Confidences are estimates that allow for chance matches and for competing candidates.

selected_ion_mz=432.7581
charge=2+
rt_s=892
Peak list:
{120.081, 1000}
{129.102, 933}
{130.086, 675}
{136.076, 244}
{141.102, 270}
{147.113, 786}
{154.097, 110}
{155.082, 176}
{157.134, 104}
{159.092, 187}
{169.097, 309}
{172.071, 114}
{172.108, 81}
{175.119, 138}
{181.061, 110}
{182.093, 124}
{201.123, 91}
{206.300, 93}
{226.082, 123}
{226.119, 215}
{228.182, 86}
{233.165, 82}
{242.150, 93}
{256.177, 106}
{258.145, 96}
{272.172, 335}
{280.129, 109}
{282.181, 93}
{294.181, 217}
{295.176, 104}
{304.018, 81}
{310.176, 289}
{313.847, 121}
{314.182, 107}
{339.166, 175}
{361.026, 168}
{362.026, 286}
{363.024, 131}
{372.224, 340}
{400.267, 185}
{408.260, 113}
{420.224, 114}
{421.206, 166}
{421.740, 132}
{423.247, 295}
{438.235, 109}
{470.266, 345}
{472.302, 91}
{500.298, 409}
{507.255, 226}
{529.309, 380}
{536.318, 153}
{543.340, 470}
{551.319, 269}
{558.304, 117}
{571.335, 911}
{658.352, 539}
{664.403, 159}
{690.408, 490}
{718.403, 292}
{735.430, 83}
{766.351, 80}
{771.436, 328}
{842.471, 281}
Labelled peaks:
* 120.081 = imm F
* 129.102 = y1-H2O
* 571.335 = b5
* 147.113 = y1
* 130.086 = y1-NH3
* 690.408 = a6
* 543.340 = a5
* 500.298 = b4
* 718.403 = b6
* 294.181 = y2
* 256.177 = b2
* 472.302 = a4
* 228.182 = a2
Shortlist:
#1 RVPFAFK	likely
#2 QALLQYK via the M+1 peak	unlikely
The evidence is split between these peptides.
Observed mass: 863.502 Da

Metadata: The sample material stems from Homo sapiens. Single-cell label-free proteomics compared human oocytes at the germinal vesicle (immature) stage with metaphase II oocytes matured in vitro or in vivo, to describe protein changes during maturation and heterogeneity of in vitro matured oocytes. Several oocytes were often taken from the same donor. Digestion was done with trypsin. MS/MS on Q Exactive HF, fragmentation by HCD.